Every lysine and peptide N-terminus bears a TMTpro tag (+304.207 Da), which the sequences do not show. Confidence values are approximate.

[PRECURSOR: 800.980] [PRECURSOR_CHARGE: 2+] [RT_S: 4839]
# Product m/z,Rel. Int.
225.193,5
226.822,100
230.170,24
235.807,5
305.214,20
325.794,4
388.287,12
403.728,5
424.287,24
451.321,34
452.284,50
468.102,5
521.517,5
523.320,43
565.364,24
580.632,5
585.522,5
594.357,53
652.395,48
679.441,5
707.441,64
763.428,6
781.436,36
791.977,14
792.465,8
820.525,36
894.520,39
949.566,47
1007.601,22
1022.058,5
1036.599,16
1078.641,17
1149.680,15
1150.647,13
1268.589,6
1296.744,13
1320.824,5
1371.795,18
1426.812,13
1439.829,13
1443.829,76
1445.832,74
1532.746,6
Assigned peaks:
m/z 451.32: y1+ +K
m/z 565.36: y2+ +N
m/z 652.40: y3+ +S
m/z 781.44: y4+ +E
m/z 894.52: y5+ +L
m/z 1007.60: y6+ +L
m/z 1078.64: y7+ +A
m/z 1149.68: y8+ +A
m/z 452.28: b1+ +F
m/z 523.32: b2+ +A
m/z 594.36: b3+ +A
m/z 707.44: b4+ +L
m/z 820.53: b5+ +L
m/z 949.57: b6+ +E
m/z 1036.60: b7+ +S
m/z 1150.65: b8+ +N
m/z 763.43: y4-H2O+
m/z 424.29: a1+
m/z 791.98: parent-H2O++
m/z 792.47: parent-NH3++
m/z 305.21: intact tag
Proposed sequence: FAALLESNK
Confidence in the match: 99%
Calculated mass: 1599.9481 Da
Intensity explained: 61%
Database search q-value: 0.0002
Order not fixed by the main ion series: none

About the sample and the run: The digest was prepared with trypsin. Spectra were acquired on Orbitrap Fusion Lumos.